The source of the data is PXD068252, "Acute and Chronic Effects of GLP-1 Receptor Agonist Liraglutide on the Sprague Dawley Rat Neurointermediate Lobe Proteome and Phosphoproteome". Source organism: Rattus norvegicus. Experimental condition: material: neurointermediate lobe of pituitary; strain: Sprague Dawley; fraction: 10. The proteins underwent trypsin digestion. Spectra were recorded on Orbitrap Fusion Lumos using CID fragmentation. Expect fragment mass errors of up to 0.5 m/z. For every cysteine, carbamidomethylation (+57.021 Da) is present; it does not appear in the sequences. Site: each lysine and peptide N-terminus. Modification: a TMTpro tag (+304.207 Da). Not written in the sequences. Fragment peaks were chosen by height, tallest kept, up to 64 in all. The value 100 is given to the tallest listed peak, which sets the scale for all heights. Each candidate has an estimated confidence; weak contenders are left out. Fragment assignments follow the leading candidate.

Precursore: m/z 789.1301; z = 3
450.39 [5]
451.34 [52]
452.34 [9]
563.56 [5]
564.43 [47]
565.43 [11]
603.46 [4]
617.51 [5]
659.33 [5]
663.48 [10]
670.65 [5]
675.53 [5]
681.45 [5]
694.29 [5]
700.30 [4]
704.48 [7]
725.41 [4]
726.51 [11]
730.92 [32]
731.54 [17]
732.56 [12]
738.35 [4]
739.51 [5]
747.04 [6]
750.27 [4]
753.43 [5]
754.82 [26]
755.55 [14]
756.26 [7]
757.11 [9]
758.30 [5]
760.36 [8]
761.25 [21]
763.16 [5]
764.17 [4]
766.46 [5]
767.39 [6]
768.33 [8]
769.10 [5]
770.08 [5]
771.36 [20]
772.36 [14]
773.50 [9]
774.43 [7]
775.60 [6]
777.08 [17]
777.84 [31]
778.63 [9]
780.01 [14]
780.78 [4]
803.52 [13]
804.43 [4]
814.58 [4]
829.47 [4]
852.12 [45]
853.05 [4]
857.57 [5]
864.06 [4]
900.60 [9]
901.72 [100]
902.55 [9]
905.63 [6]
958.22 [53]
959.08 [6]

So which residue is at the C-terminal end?
Lysine, K.

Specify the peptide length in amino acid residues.
Number of residues: 16.

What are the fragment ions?
451.34 = y1 +K, 564.43 = y2 +L, 663.48 = y3 +V, 905.63 = y5 +LE, 603.46 = b3 +NLA, 803.52 = b5 +AE, 900.60 = b6 +P, 730.92 = b11++, 852.12 = b13++ +LE, 901.72 = b14++ +V, 958.22 = b15++ +L, 452.34 = y1 13C, 565.43 = y2 13C, 804.43 = b5 13C

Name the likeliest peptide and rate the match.
NLAAEPDFAQVLEVLK
Assignment confidence: confident, 99%